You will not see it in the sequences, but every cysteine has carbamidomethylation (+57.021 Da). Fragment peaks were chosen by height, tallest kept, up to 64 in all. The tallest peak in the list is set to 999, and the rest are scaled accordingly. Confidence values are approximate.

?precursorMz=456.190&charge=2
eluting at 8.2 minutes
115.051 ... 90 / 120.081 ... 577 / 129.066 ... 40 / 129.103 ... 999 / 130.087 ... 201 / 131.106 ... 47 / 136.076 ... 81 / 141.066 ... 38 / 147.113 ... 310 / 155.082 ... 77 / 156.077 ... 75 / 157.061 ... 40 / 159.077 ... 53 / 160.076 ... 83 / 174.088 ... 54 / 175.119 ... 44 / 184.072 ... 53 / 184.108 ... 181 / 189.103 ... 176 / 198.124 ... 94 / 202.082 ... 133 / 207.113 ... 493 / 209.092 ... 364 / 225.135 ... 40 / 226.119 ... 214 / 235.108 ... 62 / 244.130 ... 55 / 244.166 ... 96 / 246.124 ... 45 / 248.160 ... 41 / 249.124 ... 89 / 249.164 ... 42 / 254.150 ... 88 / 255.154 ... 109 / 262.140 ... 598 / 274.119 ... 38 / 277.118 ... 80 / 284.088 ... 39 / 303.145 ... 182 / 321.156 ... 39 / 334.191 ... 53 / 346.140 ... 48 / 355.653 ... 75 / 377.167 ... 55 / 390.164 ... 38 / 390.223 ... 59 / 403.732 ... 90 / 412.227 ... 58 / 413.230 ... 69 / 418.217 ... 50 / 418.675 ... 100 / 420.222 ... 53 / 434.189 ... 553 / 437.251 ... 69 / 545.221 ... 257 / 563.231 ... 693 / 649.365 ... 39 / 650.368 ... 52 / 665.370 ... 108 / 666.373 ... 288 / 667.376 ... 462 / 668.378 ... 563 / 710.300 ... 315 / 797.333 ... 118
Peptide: GGSFEGDDK - almost certain
Modified residues: none | Molecular formula: C37H54N10O17 | Monoisotopic mass: 910.3668 Da | Explained intensity: 58% | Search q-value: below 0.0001
Marked peaks:
115.051 b2
120.081 imm F
129.103 y1-H2O
130.087 y1-NH3
147.113 y1
174.088 a3
184.072 b3-H2O
202.082 b3
207.113 internal SF-CO
235.108 internal SF
244.130 y2-H2O
249.124 internal FE-CO
262.140 y2
277.118 internal FE
355.653 y6^2
377.167 y3
390.164 y7-H2O^2
418.675 y8-H2O^2
434.189 y4
545.221 y5-H2O
563.231 y5
710.300 y6
797.333 y7

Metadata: Recorded for this sample: organism: Arabidopsis thaliana; strain: Col-0; material: purified chloroplasts from rosette leaves; time: about 9 weeks after sowing; medium: potting mix, short day (10 h light); extract: PreOmics iST lysis, S-trap tryptic digest. Peptides were produced with trypsin as the protease. Spectra were acquired by HCD fragmentation; the instrument was Q Exactive HF.